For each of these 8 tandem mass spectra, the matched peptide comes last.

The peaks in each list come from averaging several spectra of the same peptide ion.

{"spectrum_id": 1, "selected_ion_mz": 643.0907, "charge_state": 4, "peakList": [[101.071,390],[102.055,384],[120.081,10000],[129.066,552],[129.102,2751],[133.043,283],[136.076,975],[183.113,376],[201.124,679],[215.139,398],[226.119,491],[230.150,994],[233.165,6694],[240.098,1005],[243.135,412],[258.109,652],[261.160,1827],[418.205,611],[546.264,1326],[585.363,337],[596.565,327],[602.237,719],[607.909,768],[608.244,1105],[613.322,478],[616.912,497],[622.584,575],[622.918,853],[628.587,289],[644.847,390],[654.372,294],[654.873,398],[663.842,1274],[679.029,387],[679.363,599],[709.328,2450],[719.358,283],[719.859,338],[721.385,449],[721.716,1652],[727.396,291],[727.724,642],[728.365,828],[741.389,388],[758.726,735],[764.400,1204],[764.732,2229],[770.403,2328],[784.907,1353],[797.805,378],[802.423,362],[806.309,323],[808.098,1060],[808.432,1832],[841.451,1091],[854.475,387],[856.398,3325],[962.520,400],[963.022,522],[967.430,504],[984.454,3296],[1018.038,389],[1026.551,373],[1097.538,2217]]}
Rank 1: FLEQQNKLLETKLQFYQNRE (confidence 0.99)
Calculated mass: 2568.3336 Da
Peaks accounted for: immonium F (120.081); a2 (233.165); y6 (856.398); y7 (984.454); y5 (709.328); y18(3+) (770.403); y8 (1097.538); b19(3+)+i (808.432); b2 (261.160); y12(2+) (784.907); y4 (546.264); y10(2+) (663.842); y13(2+) (841.451); b19(3+) (808.098); int(EQ-H2O) (240.098); int(TK) (230.150); immonium Y (136.076); y11(2+) (728.365); int(EQ) (258.109); y3 (418.205); y15(2+)+i (963.022); y7-NH3 (967.430); y9(2+) (613.322); int(LE) (243.135); y15(2+) (962.520); int(LE-CO) (215.139); immonium Q (101.071); y16-NH3(2+) (1018.038); immonium E (102.055); y16(2+) (1026.551); y11-NH3(2+) (719.859); y11-H2O(2+) (719.358)

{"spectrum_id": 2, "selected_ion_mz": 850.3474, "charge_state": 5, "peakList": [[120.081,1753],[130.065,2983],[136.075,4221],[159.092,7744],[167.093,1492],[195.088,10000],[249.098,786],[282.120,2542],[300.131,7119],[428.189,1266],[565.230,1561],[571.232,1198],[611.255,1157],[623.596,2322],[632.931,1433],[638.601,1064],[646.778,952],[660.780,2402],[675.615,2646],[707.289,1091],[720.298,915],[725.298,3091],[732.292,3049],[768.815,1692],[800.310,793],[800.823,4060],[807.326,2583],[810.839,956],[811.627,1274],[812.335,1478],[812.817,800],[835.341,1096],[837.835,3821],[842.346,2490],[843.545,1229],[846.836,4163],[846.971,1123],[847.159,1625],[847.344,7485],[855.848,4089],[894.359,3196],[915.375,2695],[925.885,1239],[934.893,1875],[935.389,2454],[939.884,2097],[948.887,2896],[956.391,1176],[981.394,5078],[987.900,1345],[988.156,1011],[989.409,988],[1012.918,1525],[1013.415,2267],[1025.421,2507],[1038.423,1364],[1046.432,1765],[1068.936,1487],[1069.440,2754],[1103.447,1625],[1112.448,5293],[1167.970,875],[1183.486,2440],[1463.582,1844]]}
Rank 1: HGSGSGQSSGFGHHESSSWQSSGYTQHGSGSGHSSSYEQHGS (confidence 0.99)
Calculated mass: 4246.7007 Da
Peaks accounted for: b2 (195.088); immonium W (159.092); b18-H2O(2+)+i (847.344); y3 (300.131); y22(2+) (1112.448); y9 (981.394); immonium Y (136.075); b18-H2O(2+) (846.836); b18(2+) (855.848); y16(2+) (800.823); y8 (894.359); b15(2+) (725.298); y15(2+) (732.292); b19(2+) (948.887); y21(2+)+i (1069.440); y18(2+) (915.375); b20(3+) (675.615); y7 (807.326); b3 (282.120); y20(2+) (1025.421); b10 (842.346); b13 (1183.486); b14(2+) (660.780); b20(2+)+i (1013.415); b19-H2O(2+) (939.884); y15 (1463.582); b12 (1046.432); immonium F (120.081); b16(2+) (768.815); y22-H2O(2+) (1103.447); b20(2+) (1012.918); a2 (167.093); y21(2+) (1068.936); b17(2+) (812.335); b19(3+) (632.931); y19-H2O(2+) (987.900); y4 (428.189); b7 (611.255); b11 (989.409); y6 (720.298); y23-NH3(2+) (1167.970)

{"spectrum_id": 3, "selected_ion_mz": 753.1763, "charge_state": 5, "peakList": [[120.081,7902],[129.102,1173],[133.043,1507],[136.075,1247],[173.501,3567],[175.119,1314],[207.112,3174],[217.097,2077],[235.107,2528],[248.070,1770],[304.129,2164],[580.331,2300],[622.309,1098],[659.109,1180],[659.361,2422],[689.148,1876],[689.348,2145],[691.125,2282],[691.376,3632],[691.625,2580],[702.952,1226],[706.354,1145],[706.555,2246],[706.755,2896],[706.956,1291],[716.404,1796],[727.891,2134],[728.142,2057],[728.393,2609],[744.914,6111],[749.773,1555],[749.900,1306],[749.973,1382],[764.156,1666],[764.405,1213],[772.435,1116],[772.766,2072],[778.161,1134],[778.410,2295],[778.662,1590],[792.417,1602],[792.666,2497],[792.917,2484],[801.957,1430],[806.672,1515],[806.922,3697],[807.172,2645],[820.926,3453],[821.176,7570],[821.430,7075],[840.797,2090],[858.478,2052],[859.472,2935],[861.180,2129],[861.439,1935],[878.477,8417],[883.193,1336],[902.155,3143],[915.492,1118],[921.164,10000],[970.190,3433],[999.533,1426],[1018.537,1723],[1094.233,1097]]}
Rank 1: FSSC(+57.02)GGGGGSFGAGGGFGSRSLVNLGGSKSISISVARGGGR (confidence 0.90)
Calculated mass: 3760.8452 Da
Peaks accounted for: y30(3+) (921.164); y28(3+) (878.477); immonium F (120.081); y16(2+) (744.914); y31(3+) (970.190); a2 (207.112); y29(3+) (902.155); y27(3+) (859.472); y39(5+)+2i (706.755); b2 (235.107); y12(2+) (580.331); y39(5+)+i (706.555); b3-H2O (304.129); b2-H2O (217.097); y24(3+)+i (772.766); y18(2+) (858.478); y15(2+) (716.404); int(SC(+57.02)) (248.070); precursor-NH3(5+) (749.773); immonium C(cam) (133.043); precursor-NH3(5+)+i (749.973); y1 (175.119); y39(5+)+3i (706.956); y39(5+) (706.354); y24(3+) (772.435); y37(3+) (1094.233)

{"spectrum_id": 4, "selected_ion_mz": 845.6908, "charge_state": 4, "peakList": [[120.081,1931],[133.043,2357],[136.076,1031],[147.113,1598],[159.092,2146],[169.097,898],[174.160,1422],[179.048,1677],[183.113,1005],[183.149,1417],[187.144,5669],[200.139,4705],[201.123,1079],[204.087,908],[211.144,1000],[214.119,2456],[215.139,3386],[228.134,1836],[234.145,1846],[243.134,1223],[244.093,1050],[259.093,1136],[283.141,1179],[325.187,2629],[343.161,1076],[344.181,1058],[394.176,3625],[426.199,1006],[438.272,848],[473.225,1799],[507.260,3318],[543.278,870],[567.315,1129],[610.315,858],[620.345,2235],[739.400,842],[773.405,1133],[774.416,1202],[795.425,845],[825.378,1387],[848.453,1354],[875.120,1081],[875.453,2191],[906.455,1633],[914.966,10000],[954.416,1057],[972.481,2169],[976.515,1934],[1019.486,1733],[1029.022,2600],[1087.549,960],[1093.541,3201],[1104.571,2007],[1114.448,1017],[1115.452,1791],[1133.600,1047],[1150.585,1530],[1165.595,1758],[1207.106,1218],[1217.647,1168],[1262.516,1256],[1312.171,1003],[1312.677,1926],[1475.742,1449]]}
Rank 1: VNESLLTPLNLEIDPNAQC(+57.02)VKQEEKEQIK (confidence 0.90)
Calculated mass: 3378.7341 Da
Peaks accounted for: y15(2+) (914.966); y18(2+) (1093.541); int(PLN) (325.187); y17(2+) (1029.022); b2 (214.119); immonium C(cam) (133.043); y22(3+)+i (875.453); y16(2+) (972.481); y22(2+)+i (1312.677); y15-NH3(2+) (906.455); y1 (147.113); y20(2+) (1207.106); int(PNA) (283.141); int(PLNLE) (567.315); y22(3+) (875.120); b3 (343.161); y22(2+) (1312.171); b5 (543.278); y15(3+) (610.315); int(PLNL) (438.272); b7-H2O (739.400)

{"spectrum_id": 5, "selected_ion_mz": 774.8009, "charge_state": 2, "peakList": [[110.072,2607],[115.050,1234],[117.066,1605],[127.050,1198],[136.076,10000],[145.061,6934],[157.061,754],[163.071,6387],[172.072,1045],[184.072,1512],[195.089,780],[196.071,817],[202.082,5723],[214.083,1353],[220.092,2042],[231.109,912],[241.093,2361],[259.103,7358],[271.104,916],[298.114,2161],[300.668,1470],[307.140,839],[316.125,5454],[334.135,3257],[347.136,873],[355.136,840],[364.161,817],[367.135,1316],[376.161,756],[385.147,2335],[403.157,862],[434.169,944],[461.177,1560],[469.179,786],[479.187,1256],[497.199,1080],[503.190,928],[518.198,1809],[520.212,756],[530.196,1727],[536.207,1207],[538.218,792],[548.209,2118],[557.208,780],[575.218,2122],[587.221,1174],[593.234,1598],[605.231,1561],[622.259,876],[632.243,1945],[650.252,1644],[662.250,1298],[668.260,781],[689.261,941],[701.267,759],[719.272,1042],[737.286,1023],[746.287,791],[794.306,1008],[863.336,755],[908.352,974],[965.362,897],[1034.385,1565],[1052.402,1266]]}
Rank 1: GGSGGSYGGGGSGGGYGGGSG (confidence 0.99)
Calculated mass: 1547.5873 Da
Peaks accounted for: immonium Y (136.076); b4 (259.103); y2-H2O (145.061); y2 (163.071); b3 (202.082); b5 (316.125); y5 (334.135); b4-H2O (241.093); b6-H2O (385.147); b5-H2O (298.114); b7-H2O (548.209); y3 (220.092); y9-H2O (650.252); y8-H2O (593.234); b15-H2O (1034.385); b8-H2O (605.231); b3-H2O (184.072); b9-H2O (662.250); b15 (1052.402); y6-H2O (479.187); b2 (115.050); y7-H2O (536.207); y6 (497.199); int(GGG) (172.072); b10-H2O (719.272); b10 (737.286); b11 (794.306); y13-H2O (908.352); a4 (231.109); y14-H2O (965.362); b6 (403.157); y9 (668.260)

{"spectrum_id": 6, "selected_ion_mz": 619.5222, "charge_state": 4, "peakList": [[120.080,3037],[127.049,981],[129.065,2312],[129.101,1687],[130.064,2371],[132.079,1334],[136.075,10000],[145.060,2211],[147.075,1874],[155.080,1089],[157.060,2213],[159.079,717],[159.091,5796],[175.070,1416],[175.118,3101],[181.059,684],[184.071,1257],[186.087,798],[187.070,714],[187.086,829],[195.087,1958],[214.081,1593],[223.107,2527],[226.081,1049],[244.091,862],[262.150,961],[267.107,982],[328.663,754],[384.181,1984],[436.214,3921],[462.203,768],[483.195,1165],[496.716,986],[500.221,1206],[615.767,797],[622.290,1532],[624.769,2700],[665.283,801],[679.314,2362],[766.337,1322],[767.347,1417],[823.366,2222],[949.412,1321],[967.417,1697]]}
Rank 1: RHGSGSGQSSSYGPYGSGSGWSSSR (confidence 0.90)
Calculated mass: 2474.0595 Da
Peaks accounted for: immonium Y (136.075); immonium W (159.091); y4 (436.214); y1 (175.118); b13(2+) (624.769); y6 (679.314); y8 (823.366); int(SS-H2O) (157.060); int(GS) (145.060); b8(2+) (384.181); int(HG) (195.087); int(SS-CO) (147.075); y10 (967.417); y5 (622.290); b8 (767.347); int(SS) (175.070); y7 (766.337); y10-H2O (949.412); int(GP) (155.080); int(GS-H2O) (127.049); y2 (262.150); int(GQ) (186.087); b13-H2O(2+) (615.767); b10-H2O(2+) (462.203)

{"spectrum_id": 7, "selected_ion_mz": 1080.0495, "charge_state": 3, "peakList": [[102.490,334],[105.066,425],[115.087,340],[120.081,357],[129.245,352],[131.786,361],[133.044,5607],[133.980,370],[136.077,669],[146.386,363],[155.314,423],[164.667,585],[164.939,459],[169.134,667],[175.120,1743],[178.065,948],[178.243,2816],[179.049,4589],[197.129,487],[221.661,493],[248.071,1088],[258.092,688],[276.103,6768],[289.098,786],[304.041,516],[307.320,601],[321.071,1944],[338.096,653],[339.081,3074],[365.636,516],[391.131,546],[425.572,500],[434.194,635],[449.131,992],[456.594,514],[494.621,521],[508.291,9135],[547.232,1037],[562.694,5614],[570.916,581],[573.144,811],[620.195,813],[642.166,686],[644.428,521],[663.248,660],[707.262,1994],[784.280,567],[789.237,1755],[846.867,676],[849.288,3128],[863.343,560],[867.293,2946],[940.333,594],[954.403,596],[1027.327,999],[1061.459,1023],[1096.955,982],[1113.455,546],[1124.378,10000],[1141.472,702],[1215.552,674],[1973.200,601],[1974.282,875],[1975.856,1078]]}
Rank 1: TGSC(+57.02)C(+57.02)GSTFSSLSYGGGC(+57.02)C(+57.02)QPC(+57.02)C(+57.02)C(+57.02)RDPC(+57.02) (confidence 0.90)
Calculated mass: 3237.1265 Da
Peaks accounted for: y8 (1124.378); y2 (276.103); y8(2+) (562.694); immonium C(cam) (133.044); y1 (179.049); y6-H2O (849.288); y6 (867.293); y5 (707.262); int(C(+57.02)C(+57.02)) (321.071); int(SC(+57.02)) (248.071); y4 (547.232); y7 (1027.327); int(C(+57.02)C(+57.02)Q) (449.131); int(C(+57.02)Q) (289.098); y2-H2O (258.092); immonium Y (136.077); b9-H2O (940.333); y3 (391.131); immonium F (120.081)

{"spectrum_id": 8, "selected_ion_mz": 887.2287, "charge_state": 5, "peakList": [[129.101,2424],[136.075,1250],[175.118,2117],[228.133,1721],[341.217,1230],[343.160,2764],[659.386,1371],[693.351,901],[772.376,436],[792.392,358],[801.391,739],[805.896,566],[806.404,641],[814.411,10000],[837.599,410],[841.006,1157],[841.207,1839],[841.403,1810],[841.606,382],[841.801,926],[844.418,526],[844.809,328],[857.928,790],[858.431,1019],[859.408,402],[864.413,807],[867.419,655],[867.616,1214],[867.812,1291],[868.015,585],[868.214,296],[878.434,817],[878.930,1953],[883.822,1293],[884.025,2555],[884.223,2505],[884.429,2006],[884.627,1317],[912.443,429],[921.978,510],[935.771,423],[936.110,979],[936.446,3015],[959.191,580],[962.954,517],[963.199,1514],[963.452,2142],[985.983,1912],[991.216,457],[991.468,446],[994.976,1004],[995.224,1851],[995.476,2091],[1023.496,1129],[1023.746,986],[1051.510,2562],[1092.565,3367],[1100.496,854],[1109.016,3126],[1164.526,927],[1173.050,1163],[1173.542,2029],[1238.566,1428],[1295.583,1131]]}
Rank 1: VDQLKSDQSRLDSELKNMQDMVEDYRNKYEDEINKR (confidence 0.90)
Calculated mass: 4431.1071 Da
Peaks accounted for: y12(2+) (814.411); y17(2+) (1109.016); y14(2+) (936.446); b3 (343.160); y16(2+) (1051.510); precursor-NH3(5+)+i (884.025); precursor-NH3(5+)+2i (884.223); y1 (175.118); y28(3+) (1173.542); precursor-NH3(5+)+3i (884.429); y15(2+) (985.983); int(IN) (228.133); y19(2+) (1238.566); y5 (659.386); precursor-NH3(5+) (883.822); y35(5+)+2i (867.812); immonium Y (136.075); y35(5+)+i (867.616); y18(2+) (1173.050); y20(2+) (1295.583); b15(2+)+i (858.431); b24(3+)+i (936.110); y18-NH3(2+) (1164.526); b12(2+) (693.351); y17-NH3(2+) (1100.496); b15(2+) (857.928); b14(2+) (801.391); y35(5+) (867.419); y12-NH3(2+)+i (806.404); y35(5+)+3i (868.015); y12-NH3(2+) (805.896); y34(5+) (844.418); b16(2+) (921.978); b24(3+) (935.771); b14-H2O(2+) (792.392)

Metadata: organism=Homo sapiens. Dissociation method: HCD.